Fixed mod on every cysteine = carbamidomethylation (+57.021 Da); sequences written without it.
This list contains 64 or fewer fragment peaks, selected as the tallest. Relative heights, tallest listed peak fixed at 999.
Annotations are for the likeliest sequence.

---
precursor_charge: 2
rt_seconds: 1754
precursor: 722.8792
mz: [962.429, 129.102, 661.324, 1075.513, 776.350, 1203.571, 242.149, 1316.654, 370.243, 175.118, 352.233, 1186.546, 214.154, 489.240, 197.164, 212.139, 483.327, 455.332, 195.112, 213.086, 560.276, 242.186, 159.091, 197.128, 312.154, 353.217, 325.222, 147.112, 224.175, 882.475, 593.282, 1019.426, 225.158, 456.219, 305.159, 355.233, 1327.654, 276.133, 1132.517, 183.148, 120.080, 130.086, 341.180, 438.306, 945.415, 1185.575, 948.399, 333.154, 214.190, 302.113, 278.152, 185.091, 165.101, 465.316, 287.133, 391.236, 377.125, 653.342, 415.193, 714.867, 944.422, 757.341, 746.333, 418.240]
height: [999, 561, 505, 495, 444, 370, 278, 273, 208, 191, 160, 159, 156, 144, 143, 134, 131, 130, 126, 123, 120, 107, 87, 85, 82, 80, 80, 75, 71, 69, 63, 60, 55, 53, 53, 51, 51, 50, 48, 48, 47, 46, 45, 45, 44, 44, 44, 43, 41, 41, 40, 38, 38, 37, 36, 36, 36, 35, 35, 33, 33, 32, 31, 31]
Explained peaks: {"175.12": "y1", "489.24": "y4", "560.28": "y5", "661.32": "y6", "776.35": "y7", "962.43": "y8", "1075.51": "y9", "1203.57": "y10", "1316.65": "y11", "242.19": "b2", "370.24": "b3", "483.33": "b4", "287.13": "y2-NH3", "415.19": "y3-NH3", "944.42": "y8-H2O", "1186.55": "y10-NH3", "593.28": "y10-H2O++", "224.18": "b2-H2O", "225.16": "b2-NH3", "352.23": "b3-H2O", "353.22": "b3-NH3", "465.32": "b4-H2O", "214.19": "a2", "455.33": "a4", "214.15": "int(LQ-CO)", "242.15": "int(LQ)", "302.11": "int(WD)", "355.23": "int(LQI)", "159.09": "imm W"}
Leading candidate: KLQIWDTAGQER (0.70); or KLQLWDTAGQER (0.15); or KIQLWDTAGQER (0.15)
Measured neutral mass: 1443.744 Da

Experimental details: Organism(s): Homo sapiens. Recorded for this sample: clinical group: histologically normal; time: adult; material: monocytes; extract: basic reversed-phase peptide fractionation; method: basic reversed-phase fractionation, LTQ Orbitrap Elite; fraction: 13. Fragmentation by HCD.